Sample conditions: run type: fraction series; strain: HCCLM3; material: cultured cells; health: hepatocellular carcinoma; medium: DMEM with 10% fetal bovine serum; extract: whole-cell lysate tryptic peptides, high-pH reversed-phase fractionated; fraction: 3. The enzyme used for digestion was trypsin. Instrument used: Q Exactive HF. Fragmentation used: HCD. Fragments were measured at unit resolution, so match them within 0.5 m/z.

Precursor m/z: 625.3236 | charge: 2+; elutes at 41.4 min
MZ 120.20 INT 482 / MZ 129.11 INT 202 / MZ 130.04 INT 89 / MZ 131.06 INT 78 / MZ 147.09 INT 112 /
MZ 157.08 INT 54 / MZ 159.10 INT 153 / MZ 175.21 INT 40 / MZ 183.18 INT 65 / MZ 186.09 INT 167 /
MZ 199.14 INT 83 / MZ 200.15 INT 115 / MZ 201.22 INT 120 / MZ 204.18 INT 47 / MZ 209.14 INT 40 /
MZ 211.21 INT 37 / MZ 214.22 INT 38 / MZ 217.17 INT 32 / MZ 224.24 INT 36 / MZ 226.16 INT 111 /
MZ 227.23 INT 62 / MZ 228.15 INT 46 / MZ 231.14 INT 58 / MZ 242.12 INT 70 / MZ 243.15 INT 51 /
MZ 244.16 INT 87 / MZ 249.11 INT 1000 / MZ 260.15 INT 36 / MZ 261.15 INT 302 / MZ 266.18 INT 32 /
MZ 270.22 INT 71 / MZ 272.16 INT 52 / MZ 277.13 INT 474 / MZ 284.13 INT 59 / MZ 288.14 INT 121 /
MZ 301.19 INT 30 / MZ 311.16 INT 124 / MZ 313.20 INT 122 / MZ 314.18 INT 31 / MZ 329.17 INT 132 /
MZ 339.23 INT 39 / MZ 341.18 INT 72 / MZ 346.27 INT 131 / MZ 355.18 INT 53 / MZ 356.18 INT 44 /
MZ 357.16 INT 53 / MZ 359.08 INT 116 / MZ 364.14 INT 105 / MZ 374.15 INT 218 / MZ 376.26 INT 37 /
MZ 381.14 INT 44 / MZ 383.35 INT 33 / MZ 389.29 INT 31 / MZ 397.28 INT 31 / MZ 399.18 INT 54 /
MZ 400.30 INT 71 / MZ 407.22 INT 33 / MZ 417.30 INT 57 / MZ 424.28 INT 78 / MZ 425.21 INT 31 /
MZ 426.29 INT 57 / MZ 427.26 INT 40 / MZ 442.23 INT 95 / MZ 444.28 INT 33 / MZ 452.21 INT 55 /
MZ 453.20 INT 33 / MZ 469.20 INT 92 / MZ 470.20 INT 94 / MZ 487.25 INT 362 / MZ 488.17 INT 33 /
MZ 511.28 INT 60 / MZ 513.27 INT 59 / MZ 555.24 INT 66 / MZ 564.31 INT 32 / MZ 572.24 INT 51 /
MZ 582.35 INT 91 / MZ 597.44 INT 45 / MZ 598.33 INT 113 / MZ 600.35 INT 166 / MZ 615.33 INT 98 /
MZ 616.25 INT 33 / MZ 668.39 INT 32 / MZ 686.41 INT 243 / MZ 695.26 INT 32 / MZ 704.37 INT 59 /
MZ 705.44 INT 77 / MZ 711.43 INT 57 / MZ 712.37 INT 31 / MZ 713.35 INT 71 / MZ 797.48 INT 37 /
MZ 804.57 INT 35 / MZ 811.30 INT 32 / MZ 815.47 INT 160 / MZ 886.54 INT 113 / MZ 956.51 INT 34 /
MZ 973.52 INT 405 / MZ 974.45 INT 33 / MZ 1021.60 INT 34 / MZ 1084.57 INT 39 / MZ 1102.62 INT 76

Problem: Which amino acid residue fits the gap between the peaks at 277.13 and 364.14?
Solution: The separation is 87.01, consistent with serine (S) at residue mass 87.03.

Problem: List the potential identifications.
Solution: FESAEAQLLNK 99%

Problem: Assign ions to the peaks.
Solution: 129.11 (y1-18); 147.09 (y1); 244.16 (y2-17); 249.11 (a2); 261.15 (y2); 277.13 (b2); 346.27 (b3-18); 357.16 (y3-17); 364.14 (b3); 374.15 (y3); 407.22 (a4); 470.20 (y4-17); 487.25 (y4); 488.17 (y4+i); 564.31 (b5); 598.33 (y5-17); 615.33 (y5); 616.25 (y5+i); 668.39 (y6-18); 686.41 (y6); 797.48 (y7-18); 815.47 (y7); 886.54 (y8); 956.51 (y9-17); 973.52 (y9); 974.45 (y9+i); 1084.57 (y10-18); 1102.62 (y10)